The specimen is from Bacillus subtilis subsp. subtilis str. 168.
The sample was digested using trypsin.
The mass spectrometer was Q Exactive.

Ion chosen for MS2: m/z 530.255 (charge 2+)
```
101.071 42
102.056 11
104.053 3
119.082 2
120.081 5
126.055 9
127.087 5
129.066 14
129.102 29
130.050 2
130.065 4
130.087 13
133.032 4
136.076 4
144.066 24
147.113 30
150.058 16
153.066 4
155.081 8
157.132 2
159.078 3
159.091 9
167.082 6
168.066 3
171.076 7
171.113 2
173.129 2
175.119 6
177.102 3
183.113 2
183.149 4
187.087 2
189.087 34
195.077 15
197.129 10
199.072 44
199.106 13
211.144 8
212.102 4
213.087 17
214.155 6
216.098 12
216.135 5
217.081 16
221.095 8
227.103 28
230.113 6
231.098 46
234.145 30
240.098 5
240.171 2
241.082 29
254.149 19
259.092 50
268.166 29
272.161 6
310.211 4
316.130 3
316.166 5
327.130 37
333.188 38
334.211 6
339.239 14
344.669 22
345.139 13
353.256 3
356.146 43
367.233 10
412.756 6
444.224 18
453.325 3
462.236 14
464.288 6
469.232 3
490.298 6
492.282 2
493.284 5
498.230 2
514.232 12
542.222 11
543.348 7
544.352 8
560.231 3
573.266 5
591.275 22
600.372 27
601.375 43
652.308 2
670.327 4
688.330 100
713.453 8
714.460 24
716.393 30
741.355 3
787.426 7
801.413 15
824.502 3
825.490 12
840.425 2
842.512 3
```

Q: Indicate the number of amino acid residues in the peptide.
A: 8 amino acid residues.

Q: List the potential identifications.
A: EELPEEWK (high)

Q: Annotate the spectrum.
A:
a1 102.056
y1-H2O 129.102
y1-NH3 130.087
y1 147.113
imm(W) 159.091
a2 231.098
b2-H2O 241.082
b2 259.092
y2-NH3 316.166
y2 333.188
y5 2+ 344.669
int(PEE) 356.146
y3-H2O 444.224
y3 462.236
b4 469.232
int(PEEW) 542.222
y4-H2O 573.266
y4 591.275
y5-H2O 670.327
y5 688.330
y6 801.413

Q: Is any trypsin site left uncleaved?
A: The peptide contains none.

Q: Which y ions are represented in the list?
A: y1, y2, y3, y4, y5 and y6.

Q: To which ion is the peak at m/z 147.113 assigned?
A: That peak, m/z 147.113, is y1: the last residue (K), charge 1+.

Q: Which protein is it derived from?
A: Protein translocase subunit SecA (secA, P28366), residues 646 to 653.